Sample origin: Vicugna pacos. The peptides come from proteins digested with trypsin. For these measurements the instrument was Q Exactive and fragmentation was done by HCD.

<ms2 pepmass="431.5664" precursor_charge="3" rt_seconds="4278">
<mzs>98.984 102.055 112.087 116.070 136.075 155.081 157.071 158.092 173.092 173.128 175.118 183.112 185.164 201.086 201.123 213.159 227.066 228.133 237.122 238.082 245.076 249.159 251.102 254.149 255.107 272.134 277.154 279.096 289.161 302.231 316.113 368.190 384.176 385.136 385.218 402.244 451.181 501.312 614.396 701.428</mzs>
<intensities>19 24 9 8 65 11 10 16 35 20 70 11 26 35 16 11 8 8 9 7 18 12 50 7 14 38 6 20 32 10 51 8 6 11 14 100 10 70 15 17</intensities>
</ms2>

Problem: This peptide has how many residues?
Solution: The peptide is 11 residues long.

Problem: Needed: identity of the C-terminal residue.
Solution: The residue is arginine (R).

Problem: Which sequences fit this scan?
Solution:
1. AEDYLSLVLNR (near certain, 99%)

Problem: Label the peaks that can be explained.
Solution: 102.055: imm(E), 112.087: imm(R-NH3), 136.075: imm(Y), 158.092: y1-NH3, 173.092: a2, 173.128: int(LS-CO), 175.118: y1, 183.112: int(LS-H2O), 185.164: int(LV-CO), 201.086: b2, 201.123: int(LS), 213.159: int(LV), 227.066: int(ED-H2O), 228.133: int(LN), 245.076: int(ED), 249.159: int(YL-CO), 251.102: int(DY-CO), 272.134: y2-NH3, 277.154: int(YL), 279.096: int(DY), 289.161: y2, 316.113: b3, 385.218: y3-NH3, 402.244: y3, 501.312: y4, 614.396: y5, 701.428: y6

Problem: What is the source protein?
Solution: Albumin (ALB, A0A6I9IHM8), residues 472 to 482.

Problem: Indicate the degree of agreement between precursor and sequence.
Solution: The deviation from the calculated m/z of 431.5663 is +0.1 ppm.

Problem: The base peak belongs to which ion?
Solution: You are looking at y3 at m/z 402.244, which corresponds to the last 3 residues (LNR), charge 1+.